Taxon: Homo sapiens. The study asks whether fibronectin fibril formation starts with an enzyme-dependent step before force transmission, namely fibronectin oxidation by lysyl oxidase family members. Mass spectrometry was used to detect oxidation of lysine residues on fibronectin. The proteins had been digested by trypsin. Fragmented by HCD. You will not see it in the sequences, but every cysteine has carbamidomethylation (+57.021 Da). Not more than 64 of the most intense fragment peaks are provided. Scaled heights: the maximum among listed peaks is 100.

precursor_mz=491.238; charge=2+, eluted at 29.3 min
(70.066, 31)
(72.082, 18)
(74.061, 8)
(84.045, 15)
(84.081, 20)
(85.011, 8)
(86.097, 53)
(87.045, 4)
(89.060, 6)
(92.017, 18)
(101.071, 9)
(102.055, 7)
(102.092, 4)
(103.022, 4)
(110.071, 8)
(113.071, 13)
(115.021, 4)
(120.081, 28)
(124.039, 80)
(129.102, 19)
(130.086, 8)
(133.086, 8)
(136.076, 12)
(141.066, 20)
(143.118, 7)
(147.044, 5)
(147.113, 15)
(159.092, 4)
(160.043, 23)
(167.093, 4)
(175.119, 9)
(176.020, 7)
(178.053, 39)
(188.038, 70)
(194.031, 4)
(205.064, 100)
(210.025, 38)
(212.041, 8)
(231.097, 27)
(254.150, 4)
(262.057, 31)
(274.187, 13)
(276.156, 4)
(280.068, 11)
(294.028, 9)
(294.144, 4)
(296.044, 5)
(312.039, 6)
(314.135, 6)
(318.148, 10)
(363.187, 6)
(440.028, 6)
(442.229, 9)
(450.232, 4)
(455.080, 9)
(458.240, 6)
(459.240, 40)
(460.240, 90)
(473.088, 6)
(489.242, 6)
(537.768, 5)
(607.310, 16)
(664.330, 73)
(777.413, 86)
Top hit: GM[Oxidation]LGFPSEK
P(correct): 99%
Modified residues: oxidation on M2
Bond coverage: 7 of 8
From protein: Lysyl oxidase homolog 3 (LOXL3, P58215)
Position in protein: 215-223
Protein's organism: Homo sapiens
Observed mass: 980.461 Da
Labelled peaks: 70.066: Imm-P, 84.045: Imm-E-H2O, 84.081: Imm-K-NH3, 86.097: Imm-L/I, 102.055: Imm-E, 120.081: Imm-F, 129.102: y_1-H2O, 130.086: y_1-NH3, 141.066: b_2-CH4SO, 147.113: y_1, 205.064: b_2, 254.150: b_3-CH4SO, 276.156: y_2, 314.135: internal PSE, 318.148: b_3, 363.187: y_3, 442.229: y_4-H2O, 458.240: b_5-CH4SO, 459.240: parent-CH4SO(2+), 460.240: y_4, 607.310: y_5, 664.330: y_6, 777.413: y_7